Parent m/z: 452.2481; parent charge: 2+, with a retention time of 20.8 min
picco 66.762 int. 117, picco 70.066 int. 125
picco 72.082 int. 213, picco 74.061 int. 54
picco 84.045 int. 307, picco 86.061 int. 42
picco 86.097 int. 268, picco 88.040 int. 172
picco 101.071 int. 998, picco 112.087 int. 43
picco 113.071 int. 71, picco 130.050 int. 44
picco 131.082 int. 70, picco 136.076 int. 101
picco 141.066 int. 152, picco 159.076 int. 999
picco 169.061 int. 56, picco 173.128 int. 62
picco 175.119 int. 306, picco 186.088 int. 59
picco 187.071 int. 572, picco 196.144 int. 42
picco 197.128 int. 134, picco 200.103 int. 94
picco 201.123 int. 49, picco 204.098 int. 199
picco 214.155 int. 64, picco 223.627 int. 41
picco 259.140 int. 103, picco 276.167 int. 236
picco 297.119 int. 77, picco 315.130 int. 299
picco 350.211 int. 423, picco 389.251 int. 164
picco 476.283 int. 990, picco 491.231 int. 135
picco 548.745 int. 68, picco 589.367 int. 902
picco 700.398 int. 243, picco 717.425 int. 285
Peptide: DAQLSLTR
Posterior probability: 99%
Molecular formula: C37H66N12O14 | Calculated mass: 902.4821 Da | Precursor mass error: -0.6 ppm | Explained intensity: 82% | From protein: Outer membrane efflux protein (MXAN_4176, Q1D4S2) | Residues: 409-416 | Observed mass: 902.482 Da | Order not shown by the fragments: D1-A2
What each peak is: a2 = 159.076; Q immonium = 101.071; y4 = 476.283; y5 = 589.367; b2 = 187.071; y6-H2O++ = 350.211; Q-NH3 immonium = 84.045; y1 = 175.119; b3 = 315.130; y6 = 717.425; L/I immonium = 86.097; y6-NH3 = 700.398; y2 = 276.167; a1 = 88.040; y3 = 389.251; y2-NH3 = 259.140; AQ internal = 200.103; b3-H2O = 297.119; LS-CO internal = 173.128; b2-H2O = 169.061; T immonium = 74.061; LS internal = 201.123; R-NH3 immonium = 112.087

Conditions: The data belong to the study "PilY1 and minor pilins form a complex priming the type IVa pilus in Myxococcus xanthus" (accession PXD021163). The biological material was derived from Myxococcus xanthus DK 1622. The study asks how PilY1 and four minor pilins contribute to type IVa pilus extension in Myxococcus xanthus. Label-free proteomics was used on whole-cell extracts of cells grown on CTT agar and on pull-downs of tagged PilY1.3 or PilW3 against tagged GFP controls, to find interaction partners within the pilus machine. Conditions of this sample: strain: DK1622 derivative. Digestion was done with trypsin. Spectra were acquired on Q Exactive.